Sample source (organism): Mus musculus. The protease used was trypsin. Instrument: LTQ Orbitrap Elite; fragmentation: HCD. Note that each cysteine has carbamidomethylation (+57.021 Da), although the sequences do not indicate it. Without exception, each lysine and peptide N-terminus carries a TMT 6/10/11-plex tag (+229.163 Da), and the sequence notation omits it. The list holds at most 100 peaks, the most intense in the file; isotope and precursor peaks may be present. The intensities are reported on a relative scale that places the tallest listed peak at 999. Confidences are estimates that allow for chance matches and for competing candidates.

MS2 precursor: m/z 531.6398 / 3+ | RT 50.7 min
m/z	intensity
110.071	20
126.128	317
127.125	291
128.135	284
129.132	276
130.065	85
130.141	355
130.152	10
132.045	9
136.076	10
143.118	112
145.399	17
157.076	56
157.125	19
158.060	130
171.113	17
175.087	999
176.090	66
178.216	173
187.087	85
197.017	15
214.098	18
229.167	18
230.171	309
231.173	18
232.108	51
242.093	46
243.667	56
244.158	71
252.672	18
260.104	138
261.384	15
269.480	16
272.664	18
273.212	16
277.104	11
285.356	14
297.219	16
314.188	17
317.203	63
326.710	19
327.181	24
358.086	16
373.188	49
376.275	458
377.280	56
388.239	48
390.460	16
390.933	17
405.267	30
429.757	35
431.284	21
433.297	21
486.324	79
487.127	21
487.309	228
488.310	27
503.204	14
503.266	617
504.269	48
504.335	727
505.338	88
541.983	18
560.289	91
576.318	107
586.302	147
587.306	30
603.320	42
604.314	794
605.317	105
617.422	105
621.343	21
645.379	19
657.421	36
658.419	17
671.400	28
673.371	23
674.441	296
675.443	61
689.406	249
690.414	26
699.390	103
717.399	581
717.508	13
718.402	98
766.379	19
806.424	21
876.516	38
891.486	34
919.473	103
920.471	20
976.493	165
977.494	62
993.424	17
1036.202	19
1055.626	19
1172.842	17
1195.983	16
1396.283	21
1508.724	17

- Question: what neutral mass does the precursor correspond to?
  1591.898 Da, calculated as (m/z − 1.00728) × 3.

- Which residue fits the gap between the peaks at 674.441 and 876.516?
  Spacing 202.075 -> tryptophan (W) with oxidation, residue mass 202.074.

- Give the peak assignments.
  - 376.275: y1
- 504.335: y2
- 252.672: y2²⁺
- 617.422: y3
- 674.441: y4
- 876.516: y5
- 317.203: b1
- 388.239: b2
- 503.266: b3
- 604.314: b4
- 717.399: b5
- 919.473: b6
- 976.493: b7
- 486.324: y2-H2O
- 487.309: y2-NH3
- 244.158: y2-NH3²⁺
- 586.302: b4-H2O
- 699.390: b5-H2O
- 576.318: a4
- 689.406: a5
- 143.118: int. GI-CO
- 171.113: int. GI
- 232.108: int. W[Oxidation]G-CO
- 260.104: int. W[Oxidation]G
- 373.188: int. LW[Oxidation]G
- 230.171: cleaved tag
- 126.128: reporter
- 127.125: reporter
- 128.135: reporter
- 129.132: reporter
- 130.141: reporter
- 231.173: cleaved tag M+1
- 377.280: y1 M+1
- 488.310: y2-NH3 M+1
- 504.269: b3 M+1
- 505.338: y2 M+1
- 587.306: b4-H2O M+1
- 605.317: b4 M+1
- 675.443: y4 M+1
- 690.414: a5 M+1
- 718.402: b5 M+1
- 920.471: b6 M+1
- 977.494: b7 M+1

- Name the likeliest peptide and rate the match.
  SADTLW[Oxidation]GIQK, probability 0.90